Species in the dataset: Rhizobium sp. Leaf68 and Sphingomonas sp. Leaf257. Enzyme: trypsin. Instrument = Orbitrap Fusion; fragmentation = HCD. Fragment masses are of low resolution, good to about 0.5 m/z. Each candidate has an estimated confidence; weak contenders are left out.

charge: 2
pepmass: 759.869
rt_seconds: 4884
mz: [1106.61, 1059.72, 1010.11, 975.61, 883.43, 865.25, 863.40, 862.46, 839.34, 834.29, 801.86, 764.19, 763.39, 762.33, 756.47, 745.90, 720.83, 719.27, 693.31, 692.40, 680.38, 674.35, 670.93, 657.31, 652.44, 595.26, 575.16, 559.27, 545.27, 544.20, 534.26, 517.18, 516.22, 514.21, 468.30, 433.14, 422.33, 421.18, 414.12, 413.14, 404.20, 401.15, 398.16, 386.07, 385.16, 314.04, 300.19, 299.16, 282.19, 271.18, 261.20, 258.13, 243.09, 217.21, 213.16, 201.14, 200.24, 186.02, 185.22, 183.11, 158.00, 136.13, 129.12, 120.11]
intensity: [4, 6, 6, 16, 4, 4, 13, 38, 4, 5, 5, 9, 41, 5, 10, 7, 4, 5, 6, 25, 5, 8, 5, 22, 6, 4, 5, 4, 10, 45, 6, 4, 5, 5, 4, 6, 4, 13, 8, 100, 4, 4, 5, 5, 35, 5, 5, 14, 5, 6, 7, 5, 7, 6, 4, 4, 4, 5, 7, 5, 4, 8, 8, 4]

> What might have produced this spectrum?
* (pyro)-QSDVMIVAGTLC(cam)NK | firm, 99%

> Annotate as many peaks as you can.
129.12 [y1-H2O+] | 243.09 [y2-H2O+] | 261.20 [y2+] | 314.04 [b3+] | 385.16 [a4+] | 404.20 [y3-NH3+] | 413.14 [b4+] | 414.12 [b4+ isotope] | 421.18 [y3+] | 422.33 [y3+ isotope] | 534.26 [y4+] | 544.20 [b5+] | 545.27 [b5+ isotope] | 657.31 [b6+] | 674.35 [y6-H2O+] | 692.40 [y6+] | 693.31 [y6+ isotope] | 756.47 [b7+] | 763.39 [y7+] | 764.19 [y7+ isotope] | 862.46 [y8+] | 863.40 [y8+ isotope] | 975.61 [y9+] | 1106.61 [y10+]